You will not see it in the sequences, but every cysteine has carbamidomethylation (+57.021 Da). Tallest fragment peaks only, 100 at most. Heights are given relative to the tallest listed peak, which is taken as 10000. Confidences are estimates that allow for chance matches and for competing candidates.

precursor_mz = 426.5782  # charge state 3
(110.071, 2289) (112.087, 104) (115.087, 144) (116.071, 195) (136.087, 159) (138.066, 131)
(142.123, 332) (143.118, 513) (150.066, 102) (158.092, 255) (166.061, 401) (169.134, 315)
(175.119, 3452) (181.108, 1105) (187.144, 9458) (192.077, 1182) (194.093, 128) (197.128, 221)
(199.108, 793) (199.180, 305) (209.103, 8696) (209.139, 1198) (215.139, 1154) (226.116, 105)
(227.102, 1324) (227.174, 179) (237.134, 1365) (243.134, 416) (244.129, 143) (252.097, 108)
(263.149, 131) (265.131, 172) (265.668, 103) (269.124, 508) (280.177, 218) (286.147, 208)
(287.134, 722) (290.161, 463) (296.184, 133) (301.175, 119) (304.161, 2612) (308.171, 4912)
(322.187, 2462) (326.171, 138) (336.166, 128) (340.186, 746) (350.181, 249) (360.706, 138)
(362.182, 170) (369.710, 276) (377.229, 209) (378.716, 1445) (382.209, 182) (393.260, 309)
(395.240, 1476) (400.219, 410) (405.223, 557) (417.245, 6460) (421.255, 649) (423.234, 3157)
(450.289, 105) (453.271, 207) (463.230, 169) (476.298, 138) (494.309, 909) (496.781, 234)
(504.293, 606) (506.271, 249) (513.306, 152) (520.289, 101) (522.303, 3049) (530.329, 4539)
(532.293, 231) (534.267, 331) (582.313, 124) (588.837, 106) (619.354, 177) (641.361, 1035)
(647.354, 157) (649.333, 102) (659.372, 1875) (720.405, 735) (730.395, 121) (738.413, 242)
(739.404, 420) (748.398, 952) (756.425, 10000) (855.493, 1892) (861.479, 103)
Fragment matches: 175.119 y1 +R, 304.161 y2 +E, 417.245 y3 +I, 530.329 y4 +I, 265.668 y4 2+, 659.372 y5 +E, 756.425 y6 +P, 378.716 y6 2+, 855.493 y7 +V, 496.781 y8 2+ +H, 532.293 y9 2+ +A, 588.837 y10 2+ +L, 215.139 b2 +TL, 423.234 b4 +AH, 522.303 b5 +V, 619.354 b6 +P, 748.398 b7 +E, 861.479 b8 +I, 158.092 y1-NH3, 287.134 y2-NH3, 400.219 y3-NH3, 513.306 y4-NH3, 641.361 y5-H2O, 738.413 y6-H2O, 739.404 y6-NH3, 369.710 y6-H2O 2+, 197.128 b2-H2O, 405.223 b4-H2O, 504.293 b5-H2O, 301.175 b6-H2O 2+, 730.395 b7-H2O, 187.144 a2, 395.240 a4, 494.309 a5, 720.405 a7, 181.108 internal-AH-CO, 199.108 internal-PE-CO, 199.180 internal-II-CO, 209.103 internal-AH, 209.139 internal-HV-CO, 227.102 internal-PE, 227.174 internal-II, 237.134 internal-HV, 243.134 internal-EI, 308.171 internal-AHV, 322.187 internal-LAH, 326.171 internal-VPE, 340.186 internal-PEI, 421.255 internal-LAHV, 453.271 internal-PEII, 463.230 internal-HVPE, 582.313 internal-PEIIE, 110.071 immonium H, 112.087 immonium R-NH3
First choice: TLAHVPEIIER - 99%
Theoretical neutral mass: 1276.7139 Da | Mass error: -0.9 ppm | Backbone bonds with an ion: 10 of 10 | Observed mass: 1276.713 Da

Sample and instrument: Sample conditions: run type: standard. The data were collected using HCD fragmentation. No biological sample was used; the peptides were synthesised.